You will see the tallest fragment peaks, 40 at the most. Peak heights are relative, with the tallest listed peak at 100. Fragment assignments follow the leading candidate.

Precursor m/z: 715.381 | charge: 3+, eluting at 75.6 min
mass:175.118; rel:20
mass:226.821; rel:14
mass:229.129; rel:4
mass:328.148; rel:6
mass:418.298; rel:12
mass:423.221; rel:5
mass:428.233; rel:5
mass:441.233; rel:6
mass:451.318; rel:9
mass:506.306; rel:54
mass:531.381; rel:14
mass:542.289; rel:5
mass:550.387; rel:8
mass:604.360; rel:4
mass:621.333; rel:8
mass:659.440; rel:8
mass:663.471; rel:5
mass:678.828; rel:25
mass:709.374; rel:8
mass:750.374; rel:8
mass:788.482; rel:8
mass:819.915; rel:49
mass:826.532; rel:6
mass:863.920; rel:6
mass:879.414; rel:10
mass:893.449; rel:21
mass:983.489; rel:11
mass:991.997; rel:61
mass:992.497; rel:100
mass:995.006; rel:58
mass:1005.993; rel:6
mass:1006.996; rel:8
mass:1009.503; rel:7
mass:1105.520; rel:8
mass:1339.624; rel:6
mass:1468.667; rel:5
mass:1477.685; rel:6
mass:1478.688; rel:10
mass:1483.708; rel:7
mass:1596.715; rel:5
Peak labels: 175.118 y1; 506.306 y4; 621.333 y5; 750.374 y6; 879.414 y7; 678.828 y11^2; 863.920 y14^2; 418.298 b1; 531.381 b2; 659.440 b3; 788.482 b4; 819.915 b11^2; 893.449 b12^2; 229.129 y2-NH3; 1105.520 y9-NH3; 1339.624 y11-NH3; 1468.667 y12-NH3; 1596.715 y13-NH3; 709.374 precursor-H2O^3
Shortlist:
1. (+304.21)-LIQESFSREEDFIAR (prob. 65%)
2. (+304.21)-LLQESFSREEDFIAR (prob. 35%)

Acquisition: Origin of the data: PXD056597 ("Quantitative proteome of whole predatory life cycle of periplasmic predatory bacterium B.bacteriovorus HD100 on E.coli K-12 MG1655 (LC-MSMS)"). Derived from Bdellovibrio bacteriovorus HD100. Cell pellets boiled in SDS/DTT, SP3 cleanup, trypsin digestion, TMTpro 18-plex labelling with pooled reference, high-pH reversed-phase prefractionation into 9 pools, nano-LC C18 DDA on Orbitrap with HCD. Experimental condition: strain: HD100 and K-12 MG1655; material: cell pellet; genotype: wild type; medium: Ca/HEPES buffer. Digestion of the proteins employed trypsin. Data were collected on Orbitrap Fusion Lumos.